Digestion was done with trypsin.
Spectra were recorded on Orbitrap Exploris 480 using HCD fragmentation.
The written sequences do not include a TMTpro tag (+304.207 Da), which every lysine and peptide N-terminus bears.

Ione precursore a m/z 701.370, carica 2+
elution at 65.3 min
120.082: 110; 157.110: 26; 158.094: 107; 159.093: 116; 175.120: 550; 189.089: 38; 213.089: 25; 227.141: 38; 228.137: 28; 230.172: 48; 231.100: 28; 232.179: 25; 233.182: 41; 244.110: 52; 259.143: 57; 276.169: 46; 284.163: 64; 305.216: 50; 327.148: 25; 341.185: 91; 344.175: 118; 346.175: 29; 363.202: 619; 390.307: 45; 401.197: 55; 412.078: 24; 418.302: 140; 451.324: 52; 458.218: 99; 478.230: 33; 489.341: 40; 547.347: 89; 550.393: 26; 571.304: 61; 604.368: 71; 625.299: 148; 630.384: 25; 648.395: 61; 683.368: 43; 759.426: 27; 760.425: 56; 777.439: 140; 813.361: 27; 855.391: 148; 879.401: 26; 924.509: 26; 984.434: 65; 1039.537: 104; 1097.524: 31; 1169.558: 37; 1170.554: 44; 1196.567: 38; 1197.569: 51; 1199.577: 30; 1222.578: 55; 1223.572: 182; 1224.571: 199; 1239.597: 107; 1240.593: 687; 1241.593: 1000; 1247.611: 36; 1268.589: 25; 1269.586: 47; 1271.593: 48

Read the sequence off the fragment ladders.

Precursor m/z 701.370, charge 2+, neutral mass 1400.725 Da.

The y ions, taken from the C-terminus, build up from water plus a proton (19.018):
y1 175.120: +156.102 = R
y2 276.169: +101.049 = T
y3 363.202: +87.033 = S
y4 478.230: +115.028 = D
y5 625.299: +147.069 = F
y7 855.391: +230.092 = tentatively E + T, or M + V, order unknown
y8 984.434: +129.043 = E
From the end of the y ladder to the whole peptide (MH+): 417.30 = L/I with the terminal +304.21

b fragments, read from the N-terminus, starting with one proton (1.007):
b1 418.302: +417.295 = L/I with the terminal +304.21
b2 547.347: +129.045 = E
b3 648.395: +101.048 = T
b4 777.439: +129.044 = E
b5 924.509: +147.070 = F
b6 1039.537: +115.028 = D
Mass difference, last b ion to MH+ minus H2O: 344.19 = a gap, not read here

The match is LETEFDSTR (calculated mass 1400.711 Da). The ladders do not distinguish L from I.

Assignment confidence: confident
Fragment ions:
* 175.120 = y1
* 276.169 = y2
* 363.202 = y3
* 478.230 = y4
* 625.299 = y5
* 855.391 = y7
* 984.434 = y8
* 418.302 = b1
* 547.347 = b2
* 648.395 = b3
* 777.439 = b4
* 924.509 = b5
* 1039.537 = b6
* 157.110 = y1-18
* 158.094 = y1-17
* 259.143 = y2-17
* 346.175 = y3-17
* 630.384 = b3-18
* 759.426 = b4-18
* 390.307 = a1
* 120.082 = immonium F
* 305.216 = cleaved tag